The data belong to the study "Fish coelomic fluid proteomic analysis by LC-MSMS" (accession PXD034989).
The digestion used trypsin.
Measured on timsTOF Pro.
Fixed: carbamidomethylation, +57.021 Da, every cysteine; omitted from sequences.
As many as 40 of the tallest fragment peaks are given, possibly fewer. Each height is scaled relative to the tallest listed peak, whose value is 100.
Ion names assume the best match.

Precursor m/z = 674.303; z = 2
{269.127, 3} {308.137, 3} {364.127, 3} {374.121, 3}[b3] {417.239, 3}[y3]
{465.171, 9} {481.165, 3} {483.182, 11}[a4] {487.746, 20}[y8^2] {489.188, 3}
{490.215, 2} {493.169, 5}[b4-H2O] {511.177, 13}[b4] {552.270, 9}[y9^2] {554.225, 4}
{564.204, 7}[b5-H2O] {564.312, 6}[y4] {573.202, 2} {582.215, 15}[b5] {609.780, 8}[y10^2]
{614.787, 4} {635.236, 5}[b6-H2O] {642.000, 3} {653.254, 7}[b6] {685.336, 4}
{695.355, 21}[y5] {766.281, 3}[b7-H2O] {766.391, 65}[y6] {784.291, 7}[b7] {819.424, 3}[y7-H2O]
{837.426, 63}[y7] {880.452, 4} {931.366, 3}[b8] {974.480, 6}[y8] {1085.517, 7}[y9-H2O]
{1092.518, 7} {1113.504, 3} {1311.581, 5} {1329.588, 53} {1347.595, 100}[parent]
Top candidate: EDEHAAMFLER (99%)
Calculated mass: 1346.5925 Da; Cleavages seen: 8 of 10; Observed mass: 1346.591 Da